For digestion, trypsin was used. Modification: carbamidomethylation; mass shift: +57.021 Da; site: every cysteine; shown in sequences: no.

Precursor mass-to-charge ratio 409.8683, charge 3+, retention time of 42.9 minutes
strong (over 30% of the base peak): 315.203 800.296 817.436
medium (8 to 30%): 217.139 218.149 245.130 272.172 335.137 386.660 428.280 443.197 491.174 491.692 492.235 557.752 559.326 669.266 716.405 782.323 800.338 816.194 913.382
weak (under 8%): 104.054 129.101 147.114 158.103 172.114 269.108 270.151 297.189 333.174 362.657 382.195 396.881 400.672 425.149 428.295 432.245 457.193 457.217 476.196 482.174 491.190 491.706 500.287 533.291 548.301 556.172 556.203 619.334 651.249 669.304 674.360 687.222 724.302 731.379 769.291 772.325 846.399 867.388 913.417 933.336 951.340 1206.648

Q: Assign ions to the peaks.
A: imm(M) at 104.054; y1-H2O at 129.101; y1 at 147.114; y3 2+ at 158.103; a2 at 217.139; y2 at 218.149; b2 at 245.130; internal-MH at 269.108; y3-H2O at 297.189; y3 at 315.203; b6 2+ at 335.137; b3 at 382.195; y4 at 428.280; b8 2+ at 457.193; y9 2+ at 492.235; y10 2+ at 557.752; y5 at 559.326; b6-H2O at 651.249; b6 at 669.266; y6 at 674.360; y7 at 731.379; b7 at 800.296; y8 at 846.399; b8 at 913.382

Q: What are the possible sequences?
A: LMHDGDMLPAK - 0.99

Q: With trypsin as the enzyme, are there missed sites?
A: No.

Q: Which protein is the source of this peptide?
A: DM9 domain-containing protein (D915_003994, A0A4E0R8Y4), residues 70 to 80.